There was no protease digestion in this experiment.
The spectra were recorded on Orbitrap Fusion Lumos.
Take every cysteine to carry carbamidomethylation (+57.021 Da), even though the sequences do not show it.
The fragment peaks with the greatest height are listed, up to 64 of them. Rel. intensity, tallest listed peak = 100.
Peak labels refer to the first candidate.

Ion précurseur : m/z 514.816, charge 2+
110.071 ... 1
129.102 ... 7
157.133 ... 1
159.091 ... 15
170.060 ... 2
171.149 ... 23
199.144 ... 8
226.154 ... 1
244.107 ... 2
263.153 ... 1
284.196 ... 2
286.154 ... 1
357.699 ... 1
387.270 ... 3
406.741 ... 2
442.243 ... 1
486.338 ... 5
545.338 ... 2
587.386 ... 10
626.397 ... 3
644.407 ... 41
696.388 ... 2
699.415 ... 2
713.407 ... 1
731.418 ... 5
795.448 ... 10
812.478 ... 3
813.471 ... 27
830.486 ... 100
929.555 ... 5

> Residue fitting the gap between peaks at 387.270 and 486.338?
The separation is 99.068, consistent with valine (V) at residue mass 99.068.

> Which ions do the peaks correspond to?
387.27 (y(3)) | 486.34 (y(4)) | 587.39 (y(5)) | 644.41 (y(6)) | 830.49 (y(7)) | 929.56 (y(8)) | 199.14 (b(2)) | 442.24 (b(4)) | 626.40 (y(6)-H2O) | 812.48 (y(7)-H2O) | 406.74 (y(7)-H2O 2+) | 171.15 (a(2)) | 244.11 (internal WG) | 286.15 (internal VW) | 159.09 (imm W)

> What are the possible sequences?
* VVWGTVIRV [99%]

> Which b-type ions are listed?
b2 and b4.

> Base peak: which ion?
For m/z 830.486, the assignment is y(7): the last 7 residues (WGTVIRV), charge 1+.